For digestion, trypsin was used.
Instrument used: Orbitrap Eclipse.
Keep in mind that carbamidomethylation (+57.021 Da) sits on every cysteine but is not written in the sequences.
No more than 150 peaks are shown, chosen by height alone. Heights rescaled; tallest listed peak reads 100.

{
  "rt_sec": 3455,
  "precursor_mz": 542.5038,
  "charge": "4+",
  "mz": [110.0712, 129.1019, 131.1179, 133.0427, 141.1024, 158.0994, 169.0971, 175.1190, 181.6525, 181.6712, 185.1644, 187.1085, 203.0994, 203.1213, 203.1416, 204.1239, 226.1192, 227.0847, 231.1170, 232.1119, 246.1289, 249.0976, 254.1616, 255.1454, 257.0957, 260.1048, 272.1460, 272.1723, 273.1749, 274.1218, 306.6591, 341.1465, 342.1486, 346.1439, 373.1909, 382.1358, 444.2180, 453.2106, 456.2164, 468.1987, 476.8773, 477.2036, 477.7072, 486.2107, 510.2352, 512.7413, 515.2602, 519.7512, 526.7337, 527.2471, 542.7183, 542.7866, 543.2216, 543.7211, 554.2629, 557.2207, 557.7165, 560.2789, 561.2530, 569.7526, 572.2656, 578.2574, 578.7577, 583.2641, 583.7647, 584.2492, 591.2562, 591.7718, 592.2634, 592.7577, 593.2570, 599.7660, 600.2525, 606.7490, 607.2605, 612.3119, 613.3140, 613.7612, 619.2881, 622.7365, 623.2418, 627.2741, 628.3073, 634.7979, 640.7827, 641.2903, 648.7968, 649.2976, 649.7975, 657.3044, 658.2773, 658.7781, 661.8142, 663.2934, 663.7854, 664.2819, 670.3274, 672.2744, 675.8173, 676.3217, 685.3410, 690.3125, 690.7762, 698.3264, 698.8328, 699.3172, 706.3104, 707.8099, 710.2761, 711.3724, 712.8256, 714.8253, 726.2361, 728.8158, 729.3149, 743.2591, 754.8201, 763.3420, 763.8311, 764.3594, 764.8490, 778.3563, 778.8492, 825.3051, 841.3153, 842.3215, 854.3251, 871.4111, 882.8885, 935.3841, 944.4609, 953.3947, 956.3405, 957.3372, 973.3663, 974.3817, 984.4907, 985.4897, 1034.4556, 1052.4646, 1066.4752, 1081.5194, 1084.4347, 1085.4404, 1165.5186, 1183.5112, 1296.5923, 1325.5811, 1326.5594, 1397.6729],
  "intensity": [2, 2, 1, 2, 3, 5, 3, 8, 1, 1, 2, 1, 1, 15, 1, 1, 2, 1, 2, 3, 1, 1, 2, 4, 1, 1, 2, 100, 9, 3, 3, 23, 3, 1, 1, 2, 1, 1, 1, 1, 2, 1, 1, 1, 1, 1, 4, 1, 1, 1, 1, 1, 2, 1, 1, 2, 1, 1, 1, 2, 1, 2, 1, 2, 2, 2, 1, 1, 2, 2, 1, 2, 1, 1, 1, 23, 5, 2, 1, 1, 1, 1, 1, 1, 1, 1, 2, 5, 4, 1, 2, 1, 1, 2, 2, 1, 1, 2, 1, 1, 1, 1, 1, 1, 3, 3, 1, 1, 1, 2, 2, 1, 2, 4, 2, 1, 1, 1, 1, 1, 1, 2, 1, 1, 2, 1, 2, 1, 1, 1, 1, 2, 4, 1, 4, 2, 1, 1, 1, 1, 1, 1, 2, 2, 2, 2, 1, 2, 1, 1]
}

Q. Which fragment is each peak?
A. y1 = 175.1190; y2 = 272.1723; y4 = 444.2180; y5 = 515.2602; y6 = 612.3119; y6++ = 306.6591; y7 = 711.3724; y8 = 871.4111; y9 = 984.4907; y17++++ = 456.2164; b2 = 231.1170; b3 = 346.1439; b8 = 841.3153; b9 = 956.3405; b10 = 1084.4347; b11 = 1183.5112; b11++ = 592.2634; b12 = 1296.5923; b12++ = 648.7968; b13++ = 728.8158; b13+++ = 486.2107; b14++ = 778.3563; y2-H2O = 254.1616; y2-NH3 = 255.1454; a2 = 203.1213; int PA-CO = 141.1024; int PA = 169.0971; int PAG = 226.1192; int CV-CO = 232.1119; int LC-CO = 246.1289; int CV = 260.1048; int LC = 274.1218; int PAGD = 341.1465; int VLC = 373.1909; int DEH = 382.1358; immonium H = 110.0712; immonium C(cam) = 133.0427; a2 13C = 204.1239; y2 13C = 273.1749; int PAGD 13C = 342.1486; y6 13C = 613.3140; b13++ 13C = 729.3149; b8 13C = 842.3215; b9 13C = 957.3372; y9 13C = 985.4897; b10 13C = 1085.4404

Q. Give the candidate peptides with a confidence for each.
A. MVDEHGGDDKVLCVPAGDPR 99%